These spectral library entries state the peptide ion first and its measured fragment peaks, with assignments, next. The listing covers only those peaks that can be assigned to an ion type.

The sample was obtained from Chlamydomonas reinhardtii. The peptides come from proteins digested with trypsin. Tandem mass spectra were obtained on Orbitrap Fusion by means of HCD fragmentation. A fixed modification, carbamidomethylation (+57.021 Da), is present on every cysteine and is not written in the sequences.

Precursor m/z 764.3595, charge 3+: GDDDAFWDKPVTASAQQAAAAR
285.1549 = 200 internal AAAA
288.0829 = 203 b(3)
317.1923 = 286 y(3)
388.2296 = 379 y(4)
459.2667 = 831 y(5)
587.3256 = 999 y(6)
621.2156 = 418 b(6)
698.3577 = 265 y(7)-NH3
715.3860 = 743 y(7)
786.4208 = 522 y(8)
835.9330 = 479 y(16)^2
856.4335 = 197 y(9)-NH3
873.4517 = 709 y(9)
944.4944 = 198 y(10)
1045.5367 = 224 y(11)
1241.6608 = 327 y(13)
Probability correct: 0.99